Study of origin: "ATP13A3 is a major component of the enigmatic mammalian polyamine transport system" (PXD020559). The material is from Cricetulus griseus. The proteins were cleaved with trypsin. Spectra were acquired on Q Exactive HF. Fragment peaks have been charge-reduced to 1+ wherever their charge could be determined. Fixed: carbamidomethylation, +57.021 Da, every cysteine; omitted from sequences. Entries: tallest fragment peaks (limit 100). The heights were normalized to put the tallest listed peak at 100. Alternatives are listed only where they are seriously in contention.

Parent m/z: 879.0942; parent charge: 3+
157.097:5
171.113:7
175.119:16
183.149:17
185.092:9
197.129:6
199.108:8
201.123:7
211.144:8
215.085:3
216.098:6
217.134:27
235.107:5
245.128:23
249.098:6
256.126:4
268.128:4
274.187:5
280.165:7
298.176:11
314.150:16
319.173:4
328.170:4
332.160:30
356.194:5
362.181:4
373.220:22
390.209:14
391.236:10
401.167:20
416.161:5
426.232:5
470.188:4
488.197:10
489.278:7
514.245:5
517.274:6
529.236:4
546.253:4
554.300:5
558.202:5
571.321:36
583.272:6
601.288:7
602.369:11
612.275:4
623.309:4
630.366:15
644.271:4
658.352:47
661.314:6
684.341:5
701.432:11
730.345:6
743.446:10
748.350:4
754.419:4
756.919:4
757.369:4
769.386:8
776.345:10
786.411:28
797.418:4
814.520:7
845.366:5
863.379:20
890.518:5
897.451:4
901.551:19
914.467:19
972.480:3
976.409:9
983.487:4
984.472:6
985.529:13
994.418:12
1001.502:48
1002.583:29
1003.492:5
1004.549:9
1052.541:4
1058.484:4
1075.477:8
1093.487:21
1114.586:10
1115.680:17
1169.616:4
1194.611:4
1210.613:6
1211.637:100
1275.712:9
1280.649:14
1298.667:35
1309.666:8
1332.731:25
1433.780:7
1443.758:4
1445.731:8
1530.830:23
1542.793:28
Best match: SPSTDIFDMVPFSPISQQSPTPTR
Match confidence: 99%
Could also be: none found
Elemental formula: C116H179N29O39S | Precursor error: -1.1 ppm | Order not fixed by the main ion series: S1-P2, S3-D5, P20-T21, P22-T23
Explained peaks:
175.119: y1
373.220: y3
571.321: y5
658.352: y6
786.411: y7
914.467: y8
1001.502: y9
1114.586: y10
1211.637: y11
1298.667: y12
1445.731: y13
1542.793: y14
185.092: b2
488.197: b5
601.288: b6
748.350: b7
863.379: b8
994.418: b9
1093.487: b10
356.194: y3-17
769.386: y7-17
897.451: y8-17
983.487: y9-18
984.472: y9-17
1194.611: y11-17
1280.649: y12-18
470.188: b5-18
583.272: b6-18
730.345: b7-18
845.366: b8-18
976.409: b9-18
1075.477: b10-18
157.097: a2
171.113: int. PT-28
183.149: int. PI-28
197.129: int. VP
199.108: int. PT
201.123: int. IS
211.144: int. PI
216.098: int. SQ
217.134: int. PF-28
235.107: int. FS
245.128: int. PF
280.165: int. SPI-18
298.176: int. SPI
314.150: int. PFS-18
328.170: int. MVP
332.160: int. PFS
401.167: int. PSTD
426.232: int. PISQ